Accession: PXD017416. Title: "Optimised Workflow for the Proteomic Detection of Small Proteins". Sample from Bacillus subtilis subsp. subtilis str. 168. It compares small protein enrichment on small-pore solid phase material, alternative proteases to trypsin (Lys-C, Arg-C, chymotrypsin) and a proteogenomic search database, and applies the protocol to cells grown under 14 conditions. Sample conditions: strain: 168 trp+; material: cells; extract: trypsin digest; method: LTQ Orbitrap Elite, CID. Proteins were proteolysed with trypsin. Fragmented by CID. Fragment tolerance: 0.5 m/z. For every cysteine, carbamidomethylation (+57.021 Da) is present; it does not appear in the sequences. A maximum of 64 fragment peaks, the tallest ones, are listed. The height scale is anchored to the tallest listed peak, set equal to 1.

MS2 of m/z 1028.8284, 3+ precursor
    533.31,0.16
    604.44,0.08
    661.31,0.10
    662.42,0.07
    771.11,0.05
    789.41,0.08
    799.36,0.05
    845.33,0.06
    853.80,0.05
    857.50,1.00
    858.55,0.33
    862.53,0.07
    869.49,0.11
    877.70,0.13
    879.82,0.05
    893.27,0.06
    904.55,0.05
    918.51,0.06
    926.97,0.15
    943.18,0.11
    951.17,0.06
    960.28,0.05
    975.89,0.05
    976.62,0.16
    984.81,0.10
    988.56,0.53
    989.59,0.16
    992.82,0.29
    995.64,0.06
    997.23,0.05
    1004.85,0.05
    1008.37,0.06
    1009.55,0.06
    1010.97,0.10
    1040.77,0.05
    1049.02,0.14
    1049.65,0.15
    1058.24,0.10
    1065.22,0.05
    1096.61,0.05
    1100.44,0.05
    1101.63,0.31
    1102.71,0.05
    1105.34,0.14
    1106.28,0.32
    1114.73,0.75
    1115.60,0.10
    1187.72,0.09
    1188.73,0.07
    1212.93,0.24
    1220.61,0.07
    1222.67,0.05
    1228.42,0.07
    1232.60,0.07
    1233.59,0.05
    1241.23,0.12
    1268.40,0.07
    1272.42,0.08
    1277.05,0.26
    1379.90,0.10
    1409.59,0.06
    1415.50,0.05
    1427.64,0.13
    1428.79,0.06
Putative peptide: IVNGGEHADNNVDIQEFMIMPVGAPNFR
Est. probability: 0.90
Not ruled out: -
PTMs: none
Molecular formula: C134H206N38O42S2
Calculated mass: 3083.4593 Da
Error: +1.3 ppm
Backbone bonds with an ion: 10 of 27
Species: Bacillus subtilis
Measured neutral mass: 3083.463 Da
Fragment matches: 533.31 (y(4)), 604.44 (y(5)), 661.31 (y(6)), 857.50 (y(8)), 988.56 (y(9)), 1101.63 (y(10)), 1096.61 (y(19) 2+), 1379.90 (y(25) 2+), 1220.61 (b(12)), 926.97 (b(17) 2+), 992.82 (b(18) 2+), 1049.02 (b(19) 2+), 1114.73 (b(20) 2+), 1212.93 (b(22) 2+), 1241.23 (b(23) 2+), 1277.05 (b(24) 2+), 1427.64 (y(26)-H2O 2+), 858.55 (y(8) isotope), 989.59 (y(9) isotope), 1102.71 (y(10) isotope)